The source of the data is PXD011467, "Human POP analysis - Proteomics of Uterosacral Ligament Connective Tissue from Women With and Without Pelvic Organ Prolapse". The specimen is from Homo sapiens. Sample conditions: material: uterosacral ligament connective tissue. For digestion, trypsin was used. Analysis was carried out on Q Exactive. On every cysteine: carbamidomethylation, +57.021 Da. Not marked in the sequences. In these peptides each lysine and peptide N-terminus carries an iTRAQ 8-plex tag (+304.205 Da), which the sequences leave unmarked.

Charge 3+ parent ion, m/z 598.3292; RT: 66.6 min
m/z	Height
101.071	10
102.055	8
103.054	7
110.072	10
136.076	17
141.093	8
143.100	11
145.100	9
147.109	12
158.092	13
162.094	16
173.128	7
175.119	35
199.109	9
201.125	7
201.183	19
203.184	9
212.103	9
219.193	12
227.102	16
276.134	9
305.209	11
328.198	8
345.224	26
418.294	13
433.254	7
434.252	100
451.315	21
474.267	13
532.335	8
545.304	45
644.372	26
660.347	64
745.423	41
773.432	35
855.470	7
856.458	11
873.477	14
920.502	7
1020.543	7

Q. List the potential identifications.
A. EPELFQTVAEGLR
How sure: 99%
Other contenders: none found

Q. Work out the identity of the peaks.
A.
- 434.252: b1
- 660.347: b3
- 545.304: y5
- 745.423: y7
- 773.432: b4
- 175.119: y1
- 644.372: y6
- 345.224: y3
- 227.102: int PE
- 873.477: y8
- 158.092: y1-NH3
- 474.267: y4
- 856.458: y8-NH3
- 101.071: imm. Q
- 199.109: int PE-CO
- 276.134: int FQ
- 102.055: imm. E
- 328.198: y3-NH3
- 855.470: y8-H2O
- 173.128: int TV-CO
- 920.502: b5
- 1020.543: y9
- 201.125: int TV